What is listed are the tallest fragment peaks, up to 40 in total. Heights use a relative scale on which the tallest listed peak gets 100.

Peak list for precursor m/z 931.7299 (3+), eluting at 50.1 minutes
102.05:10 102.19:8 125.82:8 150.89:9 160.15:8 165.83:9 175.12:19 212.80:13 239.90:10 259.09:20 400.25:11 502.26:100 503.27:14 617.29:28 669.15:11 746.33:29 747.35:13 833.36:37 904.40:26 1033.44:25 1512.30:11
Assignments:
mz,ion
175.12,y1
502.26,y4
617.29,y5
746.33,y6
833.36,y7
904.40,y8
1033.44,y9
259.09,int(EE)
102.05,imm(E)
Top hit: GSLGIDEQEEEEVSEEEASEDPTER
How sure: 90%
Modified residues: none
Elemental formula: C111H173N29O55
Calculated mass: 2792.1632 Da
Intensity explained: 70%
Bond coverage: 7 of 24

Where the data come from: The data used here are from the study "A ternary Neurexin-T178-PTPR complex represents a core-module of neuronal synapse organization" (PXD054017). Species in the dataset: Mus musculus and Rattus norvegicus. enzyme=trypsin.